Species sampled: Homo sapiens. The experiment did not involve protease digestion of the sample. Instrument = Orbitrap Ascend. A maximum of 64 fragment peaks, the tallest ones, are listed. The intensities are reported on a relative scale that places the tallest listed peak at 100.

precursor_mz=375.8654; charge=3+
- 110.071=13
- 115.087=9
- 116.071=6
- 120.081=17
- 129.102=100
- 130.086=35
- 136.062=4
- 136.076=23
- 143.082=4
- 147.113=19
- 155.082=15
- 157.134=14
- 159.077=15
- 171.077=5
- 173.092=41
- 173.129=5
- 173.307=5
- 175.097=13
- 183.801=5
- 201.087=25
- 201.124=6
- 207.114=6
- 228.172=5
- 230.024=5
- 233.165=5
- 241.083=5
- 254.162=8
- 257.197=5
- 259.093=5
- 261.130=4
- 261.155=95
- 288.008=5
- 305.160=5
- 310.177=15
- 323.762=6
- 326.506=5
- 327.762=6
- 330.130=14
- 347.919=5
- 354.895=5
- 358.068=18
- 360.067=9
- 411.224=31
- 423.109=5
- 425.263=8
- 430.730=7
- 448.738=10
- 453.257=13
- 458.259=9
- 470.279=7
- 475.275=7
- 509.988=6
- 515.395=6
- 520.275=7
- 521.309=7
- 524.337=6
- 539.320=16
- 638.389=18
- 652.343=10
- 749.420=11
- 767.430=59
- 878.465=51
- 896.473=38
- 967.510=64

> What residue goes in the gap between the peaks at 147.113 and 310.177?
They sit 163.064 apart, and that matches tyrosine (Y) (residue mass 163.063).

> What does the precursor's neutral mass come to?
1124.574 Da; that is (m/z − 1.00728) times 3.

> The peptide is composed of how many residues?
A total of 10 residues.

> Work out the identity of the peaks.
115.09  internal-AA-CO
129.10  y1-H2O
130.09  y1-NH3
136.08  Imm-Y
143.08  internal-AA
147.11  y1
159.08  b2
173.09  internal-AE-CO
201.09  internal-AE
228.17  internal-VK
241.08  internal-EE-H2O
259.09  internal-EE
261.16  y4-H2O++
310.18  y2
330.13  internal-AEE
411.22  y3
448.74  y7++
458.26  internal-EVKT
521.31  y4-H2O
539.32  y4
638.39  y5
749.42  y6-H2O
767.43  y6
878.47  y7-H2O
896.47  y7
967.51  y8

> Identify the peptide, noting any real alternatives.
{"SAAEEVKTYK": "99%"}

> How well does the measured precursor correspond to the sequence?
Since the calculated m/z is 375.8644, the error works out to +2.7 ppm.

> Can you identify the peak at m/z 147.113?
That peak, m/z 147.113, is y1: the last residue (K), charge 1+.

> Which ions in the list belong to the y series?
y1, y2, y3, y4, y5, y6, y7 and y8.

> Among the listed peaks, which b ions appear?
b2.